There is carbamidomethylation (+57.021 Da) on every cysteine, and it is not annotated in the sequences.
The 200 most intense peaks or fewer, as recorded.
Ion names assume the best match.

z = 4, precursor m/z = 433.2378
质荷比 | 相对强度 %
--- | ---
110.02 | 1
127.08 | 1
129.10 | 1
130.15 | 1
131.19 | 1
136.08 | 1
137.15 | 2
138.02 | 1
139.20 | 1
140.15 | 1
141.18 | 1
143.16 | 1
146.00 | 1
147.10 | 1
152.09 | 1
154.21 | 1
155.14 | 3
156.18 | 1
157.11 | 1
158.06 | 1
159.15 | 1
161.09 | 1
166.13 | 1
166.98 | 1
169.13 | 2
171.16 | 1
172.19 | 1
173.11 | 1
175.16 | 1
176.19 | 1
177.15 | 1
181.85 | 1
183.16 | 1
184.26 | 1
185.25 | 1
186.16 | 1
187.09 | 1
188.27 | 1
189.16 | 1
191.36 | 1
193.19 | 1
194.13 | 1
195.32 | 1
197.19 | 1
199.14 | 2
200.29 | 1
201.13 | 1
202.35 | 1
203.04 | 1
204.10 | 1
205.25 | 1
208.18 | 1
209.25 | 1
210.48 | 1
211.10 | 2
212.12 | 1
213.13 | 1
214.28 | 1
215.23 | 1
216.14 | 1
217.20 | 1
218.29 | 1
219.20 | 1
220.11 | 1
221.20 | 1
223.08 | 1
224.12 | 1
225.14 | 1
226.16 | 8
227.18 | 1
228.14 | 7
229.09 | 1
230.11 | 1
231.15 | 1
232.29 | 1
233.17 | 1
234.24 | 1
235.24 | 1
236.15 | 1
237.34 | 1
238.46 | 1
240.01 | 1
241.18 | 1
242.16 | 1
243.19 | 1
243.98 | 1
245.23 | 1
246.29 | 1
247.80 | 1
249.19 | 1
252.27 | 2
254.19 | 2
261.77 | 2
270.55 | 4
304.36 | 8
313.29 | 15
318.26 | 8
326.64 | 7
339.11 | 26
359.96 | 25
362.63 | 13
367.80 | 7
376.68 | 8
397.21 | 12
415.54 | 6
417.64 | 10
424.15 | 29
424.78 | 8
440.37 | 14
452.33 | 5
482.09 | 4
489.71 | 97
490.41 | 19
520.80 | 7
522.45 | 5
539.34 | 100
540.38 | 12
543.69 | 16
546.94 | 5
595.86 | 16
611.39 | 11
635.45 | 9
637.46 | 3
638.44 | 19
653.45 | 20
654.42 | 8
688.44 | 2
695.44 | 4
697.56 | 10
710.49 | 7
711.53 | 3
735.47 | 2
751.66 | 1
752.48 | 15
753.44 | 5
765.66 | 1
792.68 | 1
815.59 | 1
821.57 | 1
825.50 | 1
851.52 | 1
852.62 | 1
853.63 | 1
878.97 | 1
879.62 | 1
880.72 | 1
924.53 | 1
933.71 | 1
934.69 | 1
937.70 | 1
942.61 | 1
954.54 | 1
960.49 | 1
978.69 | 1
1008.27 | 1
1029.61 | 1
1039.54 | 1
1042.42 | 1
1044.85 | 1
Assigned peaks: y1 at 155.14, y2 at 226.16, y6^2 at 339.11, y8^2 at 440.37, y9^2 at 489.71, y10^2 at 539.34, y10^3 at 359.96, y11^2 at 595.86, y15^3 at 543.69, b6 at 653.45, b7 at 752.48, b7^2 at 376.68, y12-18^2 at 637.46, b5-18 at 522.45, b6-18 at 635.45, b8-18^2 at 417.64, b11-18^2 at 546.94, b6 13C at 654.42, b7 13C at 753.44
Likeliest peptide: TSHITIVVSDGK[Label:13C(6)15N(2)]EEAK[Label:13C(6)15N(2)] - very strong
PTMs: a heavy SILAC label on K12 and a heavy SILAC label on K16
Error: -0.5 ppm
Matched intensity: 59%
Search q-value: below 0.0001
Taxon: Staphylococcus aureus
Neutral mass: 1728.922 Da
Residues whose order the peaks leave open: S2-T5, S9-D10, G11-E14

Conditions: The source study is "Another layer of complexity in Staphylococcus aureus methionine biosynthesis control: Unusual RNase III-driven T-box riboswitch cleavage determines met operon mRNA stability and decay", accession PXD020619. Sample species: Staphylococcus aureus subsp. aureus str. Newman. Sample details: strain: Newman; material: cells; medium: chemically defined medium without methionine; treatment: methionine addition after methionine deprivation; dose: 10 mM methionine. Protease used: trypsin. Fragment tolerance: 0.5 m/z.